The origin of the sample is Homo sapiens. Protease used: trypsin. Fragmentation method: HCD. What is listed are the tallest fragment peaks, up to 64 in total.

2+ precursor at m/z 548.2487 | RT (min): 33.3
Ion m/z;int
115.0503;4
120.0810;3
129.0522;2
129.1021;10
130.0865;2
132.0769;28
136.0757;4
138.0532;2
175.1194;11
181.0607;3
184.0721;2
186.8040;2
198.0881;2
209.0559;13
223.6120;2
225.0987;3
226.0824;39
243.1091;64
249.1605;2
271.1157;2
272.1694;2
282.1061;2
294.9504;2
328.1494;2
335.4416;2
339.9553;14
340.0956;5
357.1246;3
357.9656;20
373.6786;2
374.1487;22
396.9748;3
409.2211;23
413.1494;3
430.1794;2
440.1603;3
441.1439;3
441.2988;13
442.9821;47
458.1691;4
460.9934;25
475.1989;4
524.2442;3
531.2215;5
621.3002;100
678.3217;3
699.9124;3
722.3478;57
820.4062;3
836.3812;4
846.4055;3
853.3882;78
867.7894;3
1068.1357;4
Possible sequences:
1. NQMTPDFSR [high, 99%]
Modified residues: none; Molecular formula: C45H70N14O16S; Precursor error: +1.2 ppm; Matched intensity: 61%; Cleavages seen: 6 of 8; Source protein: F-box only protein 16 (FBXO16, Q8IX29); Protein positions: 252-260; Organism: Homo sapiens; Observed mass: 1094.483 Da
Assigned peaks: 120.0810: imm. F | 175.1194: y1 | 225.0987: b2-H2O | 226.0824: b2-NH3 | 243.1091: b2 | 357.1246: b3-NH3 | 374.1487: b3 | 409.2211: y3 | 458.1691: b4-NH3 | 475.1989: b4 | 524.2442: y4 | 621.3002: y5 | 722.3478: y6 | 853.3882: y7